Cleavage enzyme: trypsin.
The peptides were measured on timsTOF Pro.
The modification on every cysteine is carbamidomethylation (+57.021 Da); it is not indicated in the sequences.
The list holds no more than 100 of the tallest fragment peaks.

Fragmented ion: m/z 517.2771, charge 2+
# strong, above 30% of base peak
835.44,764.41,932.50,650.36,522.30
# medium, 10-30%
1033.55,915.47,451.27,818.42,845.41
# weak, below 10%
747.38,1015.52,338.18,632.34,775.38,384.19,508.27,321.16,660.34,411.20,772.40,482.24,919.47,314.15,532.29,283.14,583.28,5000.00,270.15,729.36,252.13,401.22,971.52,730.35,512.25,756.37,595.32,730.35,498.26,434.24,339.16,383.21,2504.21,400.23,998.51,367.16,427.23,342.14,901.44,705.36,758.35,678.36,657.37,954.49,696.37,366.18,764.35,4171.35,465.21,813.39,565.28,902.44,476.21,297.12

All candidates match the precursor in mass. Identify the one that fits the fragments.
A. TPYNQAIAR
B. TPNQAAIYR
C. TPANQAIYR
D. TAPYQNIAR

The answer is C, TPANQAIYR. Looking at matched b and y ions, we get 3 for A, 8 for B, 12 for C and 3 for D.

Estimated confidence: very strong, 99%
Annotation: y2 338.18; y3 451.27; y4 522.30; y5 650.36; y6 764.41; y7 835.44; y8 932.50; b3 270.15; b4 384.19; b5 512.25; b6 583.28; b7 696.37; y2-NH3 321.16; y3-NH3 434.24; y6-NH3 747.38; y7-NH3 818.42; y8-NH3 915.47; b3-H2O 252.13; b4-H2O 366.18; b4-NH3 367.16; b6-H2O 565.28; b7-H2O 678.36; precursor-H2O++ 508.27; precursor 1033.55; PAN internal 283.14; ANQ internal 314.15; PANQ internal 411.20; NQAI internal 427.23; PANQA internal 482.24; PANQAI internal 595.32